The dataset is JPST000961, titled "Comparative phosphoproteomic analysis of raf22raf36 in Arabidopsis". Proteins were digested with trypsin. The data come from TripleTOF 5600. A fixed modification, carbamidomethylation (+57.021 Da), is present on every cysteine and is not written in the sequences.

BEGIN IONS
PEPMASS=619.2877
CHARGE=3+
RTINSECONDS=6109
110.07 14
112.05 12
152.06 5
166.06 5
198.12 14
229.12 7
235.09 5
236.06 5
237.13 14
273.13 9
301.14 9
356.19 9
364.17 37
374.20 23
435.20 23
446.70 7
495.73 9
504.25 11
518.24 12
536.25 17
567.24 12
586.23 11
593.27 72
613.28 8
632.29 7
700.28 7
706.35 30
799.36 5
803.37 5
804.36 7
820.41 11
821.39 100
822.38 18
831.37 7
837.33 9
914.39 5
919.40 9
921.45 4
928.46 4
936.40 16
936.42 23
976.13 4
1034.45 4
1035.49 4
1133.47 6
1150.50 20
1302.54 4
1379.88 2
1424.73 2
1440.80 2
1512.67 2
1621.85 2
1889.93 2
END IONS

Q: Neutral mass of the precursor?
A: It comes to 1854.841 Da, via (m/z − 1.00728) × 3.

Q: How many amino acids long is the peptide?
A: Length: 16 residues.

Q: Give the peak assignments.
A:
821.39	y8
593.27	y6
364.17	y3
706.35	y7
435.20	y4
936.42	b7
1150.50	b9
822.38	b6
536.25	y5
110.07	imm H
518.24	b8++
567.24	b9-NH3++
919.40	b7-NH3
613.28	prec-H2O+++
229.12	int. DL
804.36	b6-H2O
1133.47	b9-NH3
803.37	y8-H2O
1035.49	b8

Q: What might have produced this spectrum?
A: HHYNRNNVDLGTACGK (confidence 0.99)

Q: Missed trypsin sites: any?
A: After R5; 1 in total.

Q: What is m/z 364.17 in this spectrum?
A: m/z 364.17 represents y3, namely the last 3 residues (CGK), charge 1+.

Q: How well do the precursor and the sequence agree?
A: Since the calculated m/z is 619.2921, the error works out to -7.0 ppm.

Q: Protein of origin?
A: Large ribosomal subunit protein eL30z (RPL30A, Q9C8F7), residues 72 to 87.